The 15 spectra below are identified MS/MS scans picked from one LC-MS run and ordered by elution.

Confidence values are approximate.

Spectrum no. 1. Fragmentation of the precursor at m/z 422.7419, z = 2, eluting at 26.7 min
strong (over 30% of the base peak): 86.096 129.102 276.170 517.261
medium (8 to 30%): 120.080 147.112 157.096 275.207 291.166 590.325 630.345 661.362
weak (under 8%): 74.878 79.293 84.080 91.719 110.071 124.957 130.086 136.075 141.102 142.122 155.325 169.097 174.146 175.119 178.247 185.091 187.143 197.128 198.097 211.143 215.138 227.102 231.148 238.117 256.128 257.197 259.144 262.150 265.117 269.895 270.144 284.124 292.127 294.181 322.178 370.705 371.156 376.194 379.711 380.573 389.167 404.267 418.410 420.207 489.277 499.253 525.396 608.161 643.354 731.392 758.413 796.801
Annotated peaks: 84.080 (Imm-K-NH3), 86.096 (Imm-L/I), 129.102 (y1-H2O), 130.086 (y1-NH3), 147.112 (y1), 187.143 (a2), 197.128 (b2-H2O), 215.138 (b2), 284.124 (int. PEG), 291.166 (y3), 371.156 (int. PEGS), 420.207 (y4), 499.253 (y5-H2O), 517.261 (y5), 630.345 (y6), 731.392 (y7)
Hits:
  ITIPEGSK | 99%
Explained intensity: 54%

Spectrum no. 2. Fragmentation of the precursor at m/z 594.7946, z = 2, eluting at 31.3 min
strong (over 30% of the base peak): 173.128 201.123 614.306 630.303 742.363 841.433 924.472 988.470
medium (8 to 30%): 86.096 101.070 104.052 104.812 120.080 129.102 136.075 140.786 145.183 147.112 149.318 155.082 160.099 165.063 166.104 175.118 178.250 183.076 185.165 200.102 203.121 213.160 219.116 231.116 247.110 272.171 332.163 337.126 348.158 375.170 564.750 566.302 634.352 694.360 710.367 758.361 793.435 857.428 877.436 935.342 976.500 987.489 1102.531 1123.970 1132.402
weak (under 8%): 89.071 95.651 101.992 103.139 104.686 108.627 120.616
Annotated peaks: 101.070 (Imm-Q), 104.052 (Imm-M), 173.128 (a2), 175.118 (y1), 201.123 (b2), 272.171 (y2), 348.158 (b3), 375.170 (int. M(+15.99)VQ), 614.306 (y5), 742.363 (y6), 841.433 (y7), 924.472 (y8-CH4SO), 988.470 (y8)
Hits:
  TVM(+15.99)VQPNMPR | 85%
  TVMVQPNM(+15.99)PR | 15%
Explained intensity: 44%

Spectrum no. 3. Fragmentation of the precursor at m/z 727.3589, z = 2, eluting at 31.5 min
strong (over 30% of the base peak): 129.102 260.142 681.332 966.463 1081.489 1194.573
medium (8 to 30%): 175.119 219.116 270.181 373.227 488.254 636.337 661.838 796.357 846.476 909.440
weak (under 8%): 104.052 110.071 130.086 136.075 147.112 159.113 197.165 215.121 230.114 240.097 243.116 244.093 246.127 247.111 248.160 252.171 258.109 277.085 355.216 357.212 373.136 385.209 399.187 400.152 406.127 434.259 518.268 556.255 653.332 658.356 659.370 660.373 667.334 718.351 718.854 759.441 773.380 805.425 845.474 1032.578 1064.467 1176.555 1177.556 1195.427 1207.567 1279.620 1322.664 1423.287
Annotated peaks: 104.052 (Imm-M), 136.075 (Imm-Y), 175.119 (y1), 230.114 (int. TQ), 243.116 (b2-NH3), 260.142 (b2), 355.216 (b3-H2O), 357.212 (int. KID), 373.227 (b3), 488.254 (b4), 518.268 (y4), 658.356 (b6), 661.838 (y11++), 681.332 (y5), 718.351 (precursor-H2O++), 718.854 (precursor-H2O++ isotope), 773.380 (b7), 796.357 (y6), 909.440 (y7), 966.463 (y8), 1064.467 (y9-NH3), 1081.489 (y9), 1176.555 (y10-H2O), 1177.556 (y10-NH3), 1194.573 (y10), 1322.664 (y11)
Hits:
  MKIDGLDYNTQR | 99%
Explained intensity: 62%

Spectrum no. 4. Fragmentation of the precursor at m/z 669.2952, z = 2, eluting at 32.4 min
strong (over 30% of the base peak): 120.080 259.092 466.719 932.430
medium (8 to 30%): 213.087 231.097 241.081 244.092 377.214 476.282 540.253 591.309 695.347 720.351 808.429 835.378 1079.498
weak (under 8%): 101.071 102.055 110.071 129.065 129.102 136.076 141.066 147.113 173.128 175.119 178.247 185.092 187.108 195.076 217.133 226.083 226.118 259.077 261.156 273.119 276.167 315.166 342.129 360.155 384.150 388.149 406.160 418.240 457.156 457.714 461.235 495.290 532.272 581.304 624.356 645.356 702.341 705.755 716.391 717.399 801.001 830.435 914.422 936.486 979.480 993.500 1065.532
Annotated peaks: 102.055 (a1), 120.080 (Imm-F), 175.119 (y1), 185.092 (int. PD-CO), 213.087 (int. PD), 231.097 (a2), 241.081 (b2-H2O), 259.092 (b2), 276.167 (y2), 342.129 (int. PDE), 360.155 (int. FPD), 377.214 (y3), 388.149 (b3-H2O), 406.160 (b3), 457.156 (int. PDED), 457.714 (y8-H2O++), 466.719 (y8++), 476.282 (y4), 540.253 (y9++), 591.309 (y5), 702.341 (y6-H2O), 720.351 (y6), 835.378 (y7), 914.422 (y8-H2O), 932.430 (y8), 1079.498 (y9)
Hits:
  EEFPDEDVTTR | 99%
Explained intensity: 78%
Apparently also in the isolation window: AGDVYNALAAENK [z=2] - 129.065 (b2), 147.113 (y1), 244.092 (b3), 261.156 (y2), 461.235 (y4), 532.272 (y5), 645.356 (y6), 716.391 (y7), 830.435 (y8), 993.500 (y9)

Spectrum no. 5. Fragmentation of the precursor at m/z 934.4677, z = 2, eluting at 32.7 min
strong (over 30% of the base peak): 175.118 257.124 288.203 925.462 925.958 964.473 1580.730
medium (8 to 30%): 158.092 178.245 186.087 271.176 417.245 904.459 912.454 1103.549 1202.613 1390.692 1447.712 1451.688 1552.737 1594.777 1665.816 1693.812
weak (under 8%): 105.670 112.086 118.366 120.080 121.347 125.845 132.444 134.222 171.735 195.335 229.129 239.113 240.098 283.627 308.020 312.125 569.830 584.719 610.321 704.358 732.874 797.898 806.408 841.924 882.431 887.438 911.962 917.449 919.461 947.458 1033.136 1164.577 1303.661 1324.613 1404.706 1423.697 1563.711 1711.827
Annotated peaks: 112.086 (Imm-R-NH3), 120.080 (Imm-F), 158.092 (a2), 175.118 (y1), 186.087 (b2), 229.129 (a3), 239.113 (b3-H2O), 240.098 (b3-NH3), 257.124 (b3), 271.176 (y2-NH3), 288.203 (y2), 417.245 (y3), 610.321 (y10++), 704.358 (y6), 732.874 (y13++), 797.898 (y14-NH3++), 806.408 (y14++), 841.924 (y15++), 887.438 (b9-NH3), 904.459 (b9), 925.462 (precursor-H2O++), 925.958 (precursor-NH3++), 964.473 (y8), 1103.549 (y9-NH3), 1164.577 (b11), 1202.613 (y10-NH3), 1303.661 (y11-NH3), 1390.692 (y12-NH3), 1423.697 (a14), 1447.712 (y13-NH3), 1451.688 (b14), 1552.737 (a15), 1563.711 (b15-NH3), 1580.730 (b15), 1594.777 (y14-NH3), 1665.816 (y15-NH3), 1693.812 (b16)
Hits:
  NAAFGSTVRPYSAEELR | 99%
Explained intensity: 86%

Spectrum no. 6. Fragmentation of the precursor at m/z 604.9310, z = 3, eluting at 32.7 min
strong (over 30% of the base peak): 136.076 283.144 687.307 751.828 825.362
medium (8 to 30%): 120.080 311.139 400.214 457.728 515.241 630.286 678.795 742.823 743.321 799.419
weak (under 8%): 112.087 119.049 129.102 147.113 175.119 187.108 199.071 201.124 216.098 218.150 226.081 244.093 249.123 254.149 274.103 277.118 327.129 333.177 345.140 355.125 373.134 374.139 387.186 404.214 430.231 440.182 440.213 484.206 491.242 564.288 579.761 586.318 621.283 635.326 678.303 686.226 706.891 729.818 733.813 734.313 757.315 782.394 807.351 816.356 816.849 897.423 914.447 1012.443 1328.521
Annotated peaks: 112.087 (Imm-R-NH3), 120.080 (Imm-F), 136.076 (Imm-Y), 175.119 (y1), 216.098 (int. NT), 226.081 (int. EN-H2O), 244.093 (int. EN), 249.123 (int. FE-CO), 277.118 (int. FE), 283.144 (a2), 311.139 (b2), 327.129 (int. ENT-H2O), 345.140 (int. ENT), 400.214 (y6++), 440.182 (b3), 457.728 (y7++), 515.241 (y8++), 564.288 (y4-NH3), 579.761 (y9++), 621.283 (y10-H2O++), 630.286 (y10++), 635.326 (y5-NH3), 678.303 (y11-H2O++), 678.795 (y11-NH3++), 687.307 (y11++), 742.823 (y12-H2O++), 743.321 (y12-NH3++), 751.828 (y12++), 782.394 (y6-NH3), 799.419 (y6), 816.356 (y13-H2O++), 816.849 (y13-NH3++), 825.362 (y13++), 897.423 (y7-NH3), 914.447 (y7), 1012.443 (y8-NH3)
Hits:
  YFENTEDDFAYSRR | 99%
Explained intensity: 89%

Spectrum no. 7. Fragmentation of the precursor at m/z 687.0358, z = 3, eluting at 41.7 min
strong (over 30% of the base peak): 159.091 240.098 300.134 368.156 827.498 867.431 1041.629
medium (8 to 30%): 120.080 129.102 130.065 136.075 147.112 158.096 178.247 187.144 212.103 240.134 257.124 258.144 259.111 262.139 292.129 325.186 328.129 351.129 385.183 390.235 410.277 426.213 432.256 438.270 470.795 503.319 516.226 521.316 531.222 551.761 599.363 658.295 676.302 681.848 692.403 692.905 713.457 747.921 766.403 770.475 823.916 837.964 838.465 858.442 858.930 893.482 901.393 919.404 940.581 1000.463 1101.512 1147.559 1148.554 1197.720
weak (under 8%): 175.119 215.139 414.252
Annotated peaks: 129.102 (y1-H2O), 136.075 (Imm-Y), 147.112 (y1), 159.091 (Imm-W), 187.144 (int. TL-CO), 212.103 (int. GGP), 215.139 (int. TL), 240.098 (b2-NH3), 240.134 (int. GVT-H2O), 257.124 (b2), 258.144 (int. GVT), 262.139 (y2), 292.129 (int. QY), 325.186 (int. LGGP), 368.156 (b3-NH3), 385.183 (b3), 390.235 (y3), 414.252 (y8++), 470.795 (y9++), 503.319 (y4), 521.316 (y10++), 531.222 (b4-NH3), 599.363 (y12++), 658.295 (b5-H2O), 676.302 (b5), 692.403 (y13++), 692.905 (y13++ isotope), 713.457 (y6), 747.921 (y14-NH3++), 770.475 (y7), 827.498 (y8), 837.964 (y15++), 838.465 (y15++ isotope), 893.482 (y16-NH3++), 901.393 (b7-H2O), 919.404 (b7), 940.581 (y9), 1000.463 (b8-H2O), 1041.629 (y10), 1101.512 (b9-H2O), 1197.720 (y12)
Hits:
  QQQYQWGVTLGGPIIKDK | 99%
Explained intensity: 69%

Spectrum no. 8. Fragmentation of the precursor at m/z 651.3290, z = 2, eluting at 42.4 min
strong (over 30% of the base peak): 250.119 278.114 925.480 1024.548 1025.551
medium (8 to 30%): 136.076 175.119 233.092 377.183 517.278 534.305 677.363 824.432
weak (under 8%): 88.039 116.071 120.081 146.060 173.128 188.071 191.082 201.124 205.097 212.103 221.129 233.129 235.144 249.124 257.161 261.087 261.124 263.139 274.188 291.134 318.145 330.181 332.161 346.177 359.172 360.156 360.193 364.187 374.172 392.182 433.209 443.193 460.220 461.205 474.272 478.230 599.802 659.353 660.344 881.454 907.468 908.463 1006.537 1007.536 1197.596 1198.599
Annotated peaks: 120.081 (Imm-F), 136.076 (Imm-Y), 173.128 (int. TV-CO), 175.119 (y1), 201.124 (int. TV), 221.129 (int. FT-CO), 233.129 (int. PY-CO), 249.124 (int. FT), 250.119 (a2), 261.087 (b2-NH3), 261.124 (int. PY), 278.114 (b2), 330.181 (y5-H2O++), 659.353 (y5-H2O), 660.344 (y5-NH3), 677.363 (y5), 1006.537 (y8-H2O), 1007.536 (y8-NH3), 1024.548 (y8), 1025.551 (y8 isotope)
Hits:
  NYFTVEPYIR | 90%
Explained intensity: 54%

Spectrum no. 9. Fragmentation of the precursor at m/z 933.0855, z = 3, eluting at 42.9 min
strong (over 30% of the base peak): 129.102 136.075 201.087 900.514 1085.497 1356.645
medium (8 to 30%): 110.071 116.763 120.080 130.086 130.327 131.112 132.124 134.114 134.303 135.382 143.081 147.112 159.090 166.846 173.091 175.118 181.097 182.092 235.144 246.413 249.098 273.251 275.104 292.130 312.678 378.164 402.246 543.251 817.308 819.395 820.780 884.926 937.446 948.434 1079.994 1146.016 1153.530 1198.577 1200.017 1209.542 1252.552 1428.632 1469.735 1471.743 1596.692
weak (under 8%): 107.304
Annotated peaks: 110.071 (Imm-H), 120.080 (Imm-F), 136.075 (Imm-Y), 173.091 (a2), 175.118 (y1), 201.087 (b2), 292.130 (int. YQ), 402.246 (y3), 543.251 (y9++), 819.395 (y7), 884.926 (y16-NH3++), 948.434 (y8), 1079.994 (y20++), 1085.497 (y9), 1153.530 (y21++), 1198.577 (y10), 1356.645 (y12), 1469.735 (y13)
Hits:
  AEYQFDGNSC(+57.02)GVLSAIHEQSSDINR | 90%
Explained intensity: 48%

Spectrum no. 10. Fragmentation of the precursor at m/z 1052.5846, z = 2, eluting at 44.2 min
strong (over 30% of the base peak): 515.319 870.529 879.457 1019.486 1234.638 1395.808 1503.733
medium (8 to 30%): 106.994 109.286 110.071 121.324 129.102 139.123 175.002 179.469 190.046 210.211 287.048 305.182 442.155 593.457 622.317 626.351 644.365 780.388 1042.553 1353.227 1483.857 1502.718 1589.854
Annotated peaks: 110.071 (Imm-H), 129.102 (y1-H2O), 305.182 (y3), 515.319 (y5), 622.317 (b5), 626.351 (y6-H2O), 644.365 (y6), 780.388 (b7), 870.529 (y8), 879.457 (b8), 1234.638 (b11), 1395.808 (y13), 1589.854 (b14)
Hits:
  ILEEHSAVQQVLLEPLGTK | 90%
Explained intensity: 57%

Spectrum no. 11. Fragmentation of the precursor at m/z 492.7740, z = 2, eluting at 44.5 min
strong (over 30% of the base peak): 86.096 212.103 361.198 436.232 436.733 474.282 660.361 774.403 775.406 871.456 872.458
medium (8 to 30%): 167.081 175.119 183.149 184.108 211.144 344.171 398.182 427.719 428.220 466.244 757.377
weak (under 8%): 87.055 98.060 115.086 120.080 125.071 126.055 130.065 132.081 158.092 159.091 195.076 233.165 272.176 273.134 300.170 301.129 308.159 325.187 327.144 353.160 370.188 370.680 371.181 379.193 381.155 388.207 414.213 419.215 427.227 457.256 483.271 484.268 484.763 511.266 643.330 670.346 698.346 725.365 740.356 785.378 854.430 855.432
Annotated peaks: 86.096 (Imm-L/I), 87.055 (Imm-N), 158.092 (y1-NH3), 159.091 (Imm-W), 175.119 (y1), 183.149 (a2), 184.108 (int. PN-CO), 211.144 (b2), 212.103 (int. PN), 272.176 (int. WI-CO), 273.134 (int. NW-CO), 300.170 (int. WI), 301.129 (int. NW), 308.159 (b3-NH3), 325.187 (b3), 344.171 (y2-NH3), 361.198 (y2), 379.193 (y5-NH3++), 398.182 (int. PNW), 414.213 (int. NWI), 427.719 (y6-NH3++), 436.232 (y6++), 457.256 (y3-NH3), 474.282 (y3), 483.271 (a4), 511.266 (b4), 643.330 (y4-NH3), 660.361 (y4), 757.377 (y5-NH3), 774.403 (y5), 775.406 (y5 isotope), 854.430 (y6-NH3), 871.456 (y6)
Hits:
  IPNWIWR | 99%
Explained intensity: 73%

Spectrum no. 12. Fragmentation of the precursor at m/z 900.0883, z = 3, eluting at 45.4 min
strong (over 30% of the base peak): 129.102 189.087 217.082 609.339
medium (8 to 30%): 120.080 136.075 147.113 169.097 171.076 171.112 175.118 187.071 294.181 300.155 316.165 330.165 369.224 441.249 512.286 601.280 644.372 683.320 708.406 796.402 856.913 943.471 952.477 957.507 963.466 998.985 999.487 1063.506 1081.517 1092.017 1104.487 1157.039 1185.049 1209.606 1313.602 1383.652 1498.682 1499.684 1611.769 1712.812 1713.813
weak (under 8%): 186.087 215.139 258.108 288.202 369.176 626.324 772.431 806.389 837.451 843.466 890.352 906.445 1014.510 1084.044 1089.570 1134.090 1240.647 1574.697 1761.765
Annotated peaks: 120.080 (Imm-F), 129.102 (y1-H2O), 147.113 (y1), 258.108 (int. GEA), 294.181 (y2), 300.155 (int. ELG), 316.165 (int. PAF), 330.165 (int. TLD), 441.249 (y3), 512.286 (y4), 609.339 (y5), 708.406 (y6), 837.451 (y7), 952.477 (y8), 1063.506 (y9-H2O), 1081.517 (y9), 1209.606 (y10)
Hits:
  NELGEGEANVTLDM(+15.99)KEDEVPAFFK | 90%
Explained intensity: 36%

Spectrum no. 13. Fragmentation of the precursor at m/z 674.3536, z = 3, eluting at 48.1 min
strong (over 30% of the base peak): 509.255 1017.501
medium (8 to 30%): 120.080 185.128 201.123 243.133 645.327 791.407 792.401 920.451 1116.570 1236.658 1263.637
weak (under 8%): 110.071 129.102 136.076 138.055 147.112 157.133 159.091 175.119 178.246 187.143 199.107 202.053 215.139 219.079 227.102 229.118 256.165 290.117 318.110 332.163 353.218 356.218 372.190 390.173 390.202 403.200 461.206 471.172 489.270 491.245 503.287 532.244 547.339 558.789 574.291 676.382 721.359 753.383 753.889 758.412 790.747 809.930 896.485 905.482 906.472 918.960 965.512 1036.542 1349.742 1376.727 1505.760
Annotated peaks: 120.080 (Imm-F), 157.133 (a2), 175.119 (y1), 185.128 (b2), 199.107 (int. PE-CO), 215.139 (int. IE-CO), 219.079 (int. AM(+15.99)), 227.102 (int. PE), 243.133 (int. IE), 256.165 (b3), 290.117 (int. AAM(+15.99)), 332.163 (int. AM(+15.99)I), 356.218 (int. IEL), 372.190 (int. ELF-H2O), 390.202 (int. ELF), 403.200 (b4), 461.206 (int. AM(+15.99)IE), 471.172 (int. PEDE), 489.270 (int. ELFV), 503.287 (int. IELF), 509.255 (y8++), 547.339 (y4), 558.789 (y9++), 645.327 (b6), 676.382 (y5), 753.383 (y12++), 753.889 (y12++ isotope), 758.412 (b7), 791.407 (y6), 809.930 (y13++), 905.482 (b8), 918.960 (y15++), 920.451 (y7), 1017.501 (y8), 1116.570 (y9), 1263.637 (y10), 1376.727 (y11), 1505.760 (y12)
Hits:
  IAAM(+15.99)IELFVPEDELMKR | 99%
Explained intensity: 75%

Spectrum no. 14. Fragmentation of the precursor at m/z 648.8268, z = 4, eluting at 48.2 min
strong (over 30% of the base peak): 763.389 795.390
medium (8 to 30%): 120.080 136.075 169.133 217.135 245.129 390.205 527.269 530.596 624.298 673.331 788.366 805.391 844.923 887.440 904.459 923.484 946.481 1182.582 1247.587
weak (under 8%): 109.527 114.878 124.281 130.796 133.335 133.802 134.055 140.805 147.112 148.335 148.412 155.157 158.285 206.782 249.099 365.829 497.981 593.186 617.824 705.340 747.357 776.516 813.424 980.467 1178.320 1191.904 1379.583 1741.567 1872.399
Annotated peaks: 120.080 (Imm-F), 217.135 (a2), 245.129 (b2), 390.205 (y3), 527.269 (y4), 530.596 (y13+++), 673.331 (y11++), 763.389 (y13-CH4SO++), 788.366 (b7-NH3), 795.390 (y13++), 805.391 (b7), 844.923 (y14++), 887.440 (b8-NH3), 904.459 (b8), 1182.582 (y10-CH4SO)
Hits:
  LMEFLGNVVPFVSEM(+15.99)DKIHNTR | 90%
Explained intensity: 55%

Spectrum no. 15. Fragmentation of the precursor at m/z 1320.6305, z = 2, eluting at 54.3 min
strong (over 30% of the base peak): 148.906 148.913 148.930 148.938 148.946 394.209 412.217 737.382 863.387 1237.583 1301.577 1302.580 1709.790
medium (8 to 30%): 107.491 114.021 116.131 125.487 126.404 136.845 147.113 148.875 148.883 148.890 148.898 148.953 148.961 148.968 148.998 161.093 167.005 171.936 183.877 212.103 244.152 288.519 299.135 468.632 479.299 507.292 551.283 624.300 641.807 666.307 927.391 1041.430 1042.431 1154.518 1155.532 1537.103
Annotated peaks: 147.113 (y1), 299.135 (int. PNS), 394.209 (b4-H2O), 412.217 (b4), 507.292 (b5-H2O), 551.283 (y5), 666.307 (y6), 737.382 (b7-H2O), 863.387 (y8-CH4SO), 927.391 (y8), 1041.430 (y9), 1042.431 (y9 isotope), 1154.518 (y10), 1237.583 (y11-CH4SO), 1301.577 (y11), 1302.580 (y11 isotope)
Hits:
  LPNSLETIENEVFLNC(+57.02)TDM(+15.99)SGLK | 90%
Explained intensity: 37%

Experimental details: This one is from Prevotella intermedia ATCC 25611 = DSM 20706. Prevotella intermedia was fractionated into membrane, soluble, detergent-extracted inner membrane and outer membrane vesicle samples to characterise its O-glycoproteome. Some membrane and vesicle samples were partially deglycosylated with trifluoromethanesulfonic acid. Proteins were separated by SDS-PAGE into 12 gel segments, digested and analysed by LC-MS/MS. Conditions of this sample: strain: ATCC 25611. Cleavage enzyme: trypsin. Mass spectrometer used: Orbitrap Fusion Lumos.